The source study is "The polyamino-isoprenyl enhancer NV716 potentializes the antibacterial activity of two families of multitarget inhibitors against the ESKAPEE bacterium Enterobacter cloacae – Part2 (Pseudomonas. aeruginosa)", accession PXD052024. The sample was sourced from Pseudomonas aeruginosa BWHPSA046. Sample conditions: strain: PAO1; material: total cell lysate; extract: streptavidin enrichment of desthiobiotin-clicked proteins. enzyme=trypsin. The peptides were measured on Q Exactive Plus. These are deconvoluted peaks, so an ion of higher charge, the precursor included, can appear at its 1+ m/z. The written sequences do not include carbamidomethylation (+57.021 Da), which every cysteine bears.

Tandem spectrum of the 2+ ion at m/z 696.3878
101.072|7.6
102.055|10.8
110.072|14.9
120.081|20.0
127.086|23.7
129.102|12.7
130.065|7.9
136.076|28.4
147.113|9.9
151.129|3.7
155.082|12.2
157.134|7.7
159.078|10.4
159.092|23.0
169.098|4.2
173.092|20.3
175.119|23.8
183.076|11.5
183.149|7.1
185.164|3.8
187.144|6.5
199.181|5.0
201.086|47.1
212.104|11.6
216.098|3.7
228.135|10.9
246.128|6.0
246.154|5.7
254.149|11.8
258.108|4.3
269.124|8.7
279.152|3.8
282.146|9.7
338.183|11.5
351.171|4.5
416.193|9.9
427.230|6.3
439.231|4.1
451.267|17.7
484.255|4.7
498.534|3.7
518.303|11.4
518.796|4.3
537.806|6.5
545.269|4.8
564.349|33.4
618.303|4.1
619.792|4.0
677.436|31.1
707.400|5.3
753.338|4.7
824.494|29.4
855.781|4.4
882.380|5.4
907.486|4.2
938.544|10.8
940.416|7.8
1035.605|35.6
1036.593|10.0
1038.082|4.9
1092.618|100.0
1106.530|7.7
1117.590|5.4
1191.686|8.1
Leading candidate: EAVGPNFIIIYR (99%)
Error: +0.1 ppm
Share of listed intensity explained: 70%
Bonds covered: 10 of 11
Measured neutral mass: 1390.761 Da
Order taken from the database: E1-A2
Fragment assignments:
- 175.119: y1
- 338.183: y2
- 451.267: y3
- 564.349: y4
- 677.436: y5
- 824.494: y6
- 938.544: y7
- 1035.605: y8
- 518.303: y8++
- 1092.618: y9
- 1191.686: y10
- 201.086: b2
- 183.076: b2-H2O
- 282.146: b3-H2O
- 1036.593: b10-H2O
- 102.055: a1
- 173.092: a2
- 127.086: internal GP-CO
- 155.082: internal GP
- 212.104: internal PN
- 228.135: internal AVG
- 254.149: internal VGP
- 269.124: internal GPN
- 416.193: internal GPNF
- 120.081: Imm-F
- 136.076: Imm-Y